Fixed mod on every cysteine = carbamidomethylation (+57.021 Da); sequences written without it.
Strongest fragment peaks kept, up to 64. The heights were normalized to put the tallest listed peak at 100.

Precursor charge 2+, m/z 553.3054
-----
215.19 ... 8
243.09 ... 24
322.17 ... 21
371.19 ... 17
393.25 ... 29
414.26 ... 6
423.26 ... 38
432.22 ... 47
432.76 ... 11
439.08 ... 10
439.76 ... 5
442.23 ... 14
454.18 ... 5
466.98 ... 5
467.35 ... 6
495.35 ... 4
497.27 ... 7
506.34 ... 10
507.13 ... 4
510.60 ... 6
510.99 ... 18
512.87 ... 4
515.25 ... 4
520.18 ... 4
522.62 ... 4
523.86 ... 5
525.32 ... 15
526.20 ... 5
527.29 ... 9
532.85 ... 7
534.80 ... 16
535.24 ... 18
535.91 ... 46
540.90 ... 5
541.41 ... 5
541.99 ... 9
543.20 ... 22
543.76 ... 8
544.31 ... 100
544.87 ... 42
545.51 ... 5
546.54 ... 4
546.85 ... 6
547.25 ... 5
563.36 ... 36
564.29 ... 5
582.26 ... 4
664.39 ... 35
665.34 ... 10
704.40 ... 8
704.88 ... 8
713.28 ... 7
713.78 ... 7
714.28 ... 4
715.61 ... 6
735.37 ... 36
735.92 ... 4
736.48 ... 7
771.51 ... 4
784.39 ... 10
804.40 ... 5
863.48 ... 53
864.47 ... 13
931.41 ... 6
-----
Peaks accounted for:
- y2, 322.17
- y3, 393.25
- y4, 506.34
- y5, 563.36
- y6, 664.39
- y7, 735.37
- y8, 863.48
- y8²⁺, 432.22
- b2, 243.09
- b3, 371.19
- b4, 442.23
- b5, 543.20
- b8, 784.39
- b9, 931.41
- b5-H2O, 525.32
- b6-H2O, 582.26
- a2, 215.19
- a4, 414.26
- a5, 515.25
- precursor-H2O²⁺, 544.31
- y5 iso1, 564.29
- y6 iso1, 665.34
- y8 iso1, 864.47
Putative peptide: LEQATGLAFR (99%)
Modifications: none
Molecular formula: C49H80N14O15
Theoretical neutral mass: 1104.5928 Da
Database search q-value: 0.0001
Residues whose order the peaks leave open: L1-E2

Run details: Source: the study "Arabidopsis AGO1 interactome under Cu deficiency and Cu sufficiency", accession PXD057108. Species sampled: Arabidopsis thaliana. Sample conditions: strain: Col-0; material: seedlings; time: 12 days growth; extract: Strep-Tactin affinity purification of TST-AGO1 complexes. The digest was prepared with trypsin. MS/MS on Orbitrap Fusion, fragmentation by CID. MS2 resolution: low (0.5 m/z tolerance).